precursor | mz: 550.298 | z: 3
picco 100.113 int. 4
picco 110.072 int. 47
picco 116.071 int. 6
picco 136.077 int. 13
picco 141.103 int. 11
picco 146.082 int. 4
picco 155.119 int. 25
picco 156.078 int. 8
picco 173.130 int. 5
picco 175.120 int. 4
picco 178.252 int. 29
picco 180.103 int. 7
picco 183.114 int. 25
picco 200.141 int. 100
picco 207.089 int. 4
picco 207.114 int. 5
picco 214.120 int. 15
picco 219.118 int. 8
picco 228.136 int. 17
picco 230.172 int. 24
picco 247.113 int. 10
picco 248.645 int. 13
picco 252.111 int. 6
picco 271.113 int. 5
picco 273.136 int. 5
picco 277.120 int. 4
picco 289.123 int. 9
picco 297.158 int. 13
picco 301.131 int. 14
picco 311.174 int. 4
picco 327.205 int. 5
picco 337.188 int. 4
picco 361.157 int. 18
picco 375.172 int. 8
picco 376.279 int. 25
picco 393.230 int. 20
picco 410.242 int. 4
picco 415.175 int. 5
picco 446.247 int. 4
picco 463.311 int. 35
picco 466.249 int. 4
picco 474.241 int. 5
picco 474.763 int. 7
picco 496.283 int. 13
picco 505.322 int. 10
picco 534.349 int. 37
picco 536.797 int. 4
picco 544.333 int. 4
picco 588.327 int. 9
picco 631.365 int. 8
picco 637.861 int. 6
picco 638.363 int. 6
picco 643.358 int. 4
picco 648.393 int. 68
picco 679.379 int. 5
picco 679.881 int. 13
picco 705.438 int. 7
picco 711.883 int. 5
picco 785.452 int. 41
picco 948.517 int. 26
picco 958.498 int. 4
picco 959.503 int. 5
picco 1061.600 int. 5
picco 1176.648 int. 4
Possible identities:
1) NIM(ox)VNIYHNASK(tmt) [0.99]
Modified residues: oxidation on M3 and a TMT 6/10/11-plex tag on K12
Formula: C69[13C]4H118N19[15N]O21S
Bond coverage: 10 of 11
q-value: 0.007
Source protein: Glutamate dehydrogenase (Dhaf_4852, B8G0B1)
Residues: 400-411
Measured neutral mass: 1647.872 Da
Stretches of unproven order: N1-I2
Labelled peaks: 200.141 a2, 648.393 y4, 110.072 imm H, 785.452 y5, 534.349 y3, 463.311 y2, 948.517 y6, 376.279 y1, 230.172 intact tag, 393.230 y5²⁺, 361.157 int M(ox)VN, 228.136 b2, 214.120 int VN, 301.131 int YH, 136.077 imm Y, 247.113 int M(ox)V, 588.327 y8²⁺, 219.118 int M(ox)V-CO, 631.365 y4-NH3, 375.172 b3, 474.763 y6²⁺, 638.363 y9²⁺ iso1, 252.111 int HN, 637.861 y9²⁺, 327.205 int VNI, 273.136 int YH-CO, 474.241 b4, 1061.600 y7, 415.175 int YHN, 410.242 b4-CH4SO, 446.247 a4, 311.174 b3-CH4SO, 466.249 y6-NH3²⁺

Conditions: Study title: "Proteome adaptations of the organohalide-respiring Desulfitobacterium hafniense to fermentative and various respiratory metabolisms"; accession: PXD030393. The sample material stems from Desulfitobacterium hafniense DCB-2. Conditions of this sample: strain: DCB-2; material: cells; extract: OFF-Gel peptide fraction; fraction: 10. Digestion enzyme: trypsin. Instrument: Orbitrap Fusion Lumos; fragmentation: HCD.